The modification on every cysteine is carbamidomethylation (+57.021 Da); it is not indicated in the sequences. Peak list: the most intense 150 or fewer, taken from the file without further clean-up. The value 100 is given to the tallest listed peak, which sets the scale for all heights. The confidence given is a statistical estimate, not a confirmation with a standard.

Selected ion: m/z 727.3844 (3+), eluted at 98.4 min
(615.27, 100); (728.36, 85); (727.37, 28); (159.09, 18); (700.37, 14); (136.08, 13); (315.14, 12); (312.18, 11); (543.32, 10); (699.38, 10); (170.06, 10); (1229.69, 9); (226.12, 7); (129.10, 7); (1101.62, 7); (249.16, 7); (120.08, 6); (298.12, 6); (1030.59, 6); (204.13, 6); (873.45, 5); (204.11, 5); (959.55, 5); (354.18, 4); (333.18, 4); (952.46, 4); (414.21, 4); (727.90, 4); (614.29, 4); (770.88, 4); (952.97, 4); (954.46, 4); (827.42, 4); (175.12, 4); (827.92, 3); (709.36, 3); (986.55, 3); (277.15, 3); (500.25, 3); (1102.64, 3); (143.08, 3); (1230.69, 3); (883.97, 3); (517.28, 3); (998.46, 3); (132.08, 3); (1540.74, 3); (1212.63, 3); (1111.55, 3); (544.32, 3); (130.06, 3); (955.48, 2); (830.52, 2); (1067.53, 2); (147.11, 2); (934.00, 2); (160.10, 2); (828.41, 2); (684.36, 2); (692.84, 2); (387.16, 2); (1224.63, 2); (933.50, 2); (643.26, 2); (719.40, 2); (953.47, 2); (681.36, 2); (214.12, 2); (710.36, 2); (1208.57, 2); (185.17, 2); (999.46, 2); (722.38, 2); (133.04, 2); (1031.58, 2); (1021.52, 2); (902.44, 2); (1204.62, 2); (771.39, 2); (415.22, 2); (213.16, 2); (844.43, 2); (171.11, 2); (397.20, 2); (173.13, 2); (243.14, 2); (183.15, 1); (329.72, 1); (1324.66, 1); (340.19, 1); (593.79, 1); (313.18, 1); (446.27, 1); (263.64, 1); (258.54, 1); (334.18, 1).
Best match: WQVLIGVCTHLGCIPIEGK (0.99)
Mods: only the fixed ones
Formula: C98H158N26O26S2
Monoisotopic mass: 2179.1282 Da
Precursor mass error: +1.5 ppm
Share of listed intensity explained: 21%
Measured neutral mass: 2179.131 Da
Order taken from the database: W1-Q2, G6-V7, T9-H10, G12-I14
Annotation: 147.11 = y1; 204.13 = y2; 333.18 = y3; 446.27 = y4; 543.32 = y5; 873.45 = y8; 986.55 = y9; 1224.63 = y11; 692.84 = y12++; 1540.74 = y14; 770.88 = y14++; 827.42 = y15++; 883.97 = y16++; 933.50 = y17++; 315.14 = b2; 414.21 = b3; 129.10 = y1-H2O; 298.12 = b2-NH3; 340.19 = int. PIE; 133.04 = C(cam) immonium; 159.09 = W immonium; 160.10 = W immonium isotope; 334.18 = y3 isotope; 415.22 = b3 isotope; 544.32 = y5 isotope; 827.92 = y15++ isotope; 934.00 = y17++ isotope

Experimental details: Proteins were subjected to digestion with trypsin. The measurements were made on Q Exactive HF.